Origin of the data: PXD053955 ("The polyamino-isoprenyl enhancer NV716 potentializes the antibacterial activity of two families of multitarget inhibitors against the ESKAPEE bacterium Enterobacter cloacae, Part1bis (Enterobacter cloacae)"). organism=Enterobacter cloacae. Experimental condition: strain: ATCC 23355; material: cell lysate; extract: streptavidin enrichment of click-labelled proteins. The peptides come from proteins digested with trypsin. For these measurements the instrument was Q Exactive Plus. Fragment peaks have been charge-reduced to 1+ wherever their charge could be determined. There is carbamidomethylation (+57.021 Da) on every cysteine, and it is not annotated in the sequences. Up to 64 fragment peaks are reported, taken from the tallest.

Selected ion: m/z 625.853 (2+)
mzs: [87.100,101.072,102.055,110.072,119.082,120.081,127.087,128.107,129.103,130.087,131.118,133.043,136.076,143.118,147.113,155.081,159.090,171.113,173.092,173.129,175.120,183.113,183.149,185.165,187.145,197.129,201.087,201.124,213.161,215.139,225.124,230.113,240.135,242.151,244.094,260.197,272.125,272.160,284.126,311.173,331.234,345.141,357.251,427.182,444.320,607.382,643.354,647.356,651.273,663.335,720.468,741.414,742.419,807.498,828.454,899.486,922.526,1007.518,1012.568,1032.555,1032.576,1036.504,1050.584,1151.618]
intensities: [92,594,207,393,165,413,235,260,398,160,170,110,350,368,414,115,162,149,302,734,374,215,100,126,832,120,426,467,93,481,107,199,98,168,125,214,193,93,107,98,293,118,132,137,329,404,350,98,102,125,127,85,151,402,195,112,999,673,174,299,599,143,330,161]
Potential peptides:
1) VTQDSLYLALK, probability 99%
Mods: none | Molecular formula: C57H95N13O18 | Theoretical neutral mass: 1249.6918 Da | Bonds covered: 9 of 10 | From protein: Methionine aminopeptidase (map, A0A7H8U8Z3) | Protein positions: 128-138 | Organism: Enterobacter cloacae | Measured neutral mass: 1249.691 Da | Residues the ladder does not order: V1-T2
Interpreted peaks: {"147.113": "y1", "260.197": "y2", "331.234": "y3", "444.320": "y4", "607.382": "y5", "720.468": "y6", "807.498": "y7", "922.526": "y8", "1050.584": "y9", "201.124": "b2", "129.103": "y1-H2O", "130.087": "y1-NH3", "1032.576": "y9-H2O", "183.113": "b2-H2O", "311.173": "b3-H2O", "427.182": "b4-NH3", "173.129": "a2", "345.141": "int. TQD", "101.072": "imm. Q", "136.076": "imm. Y"}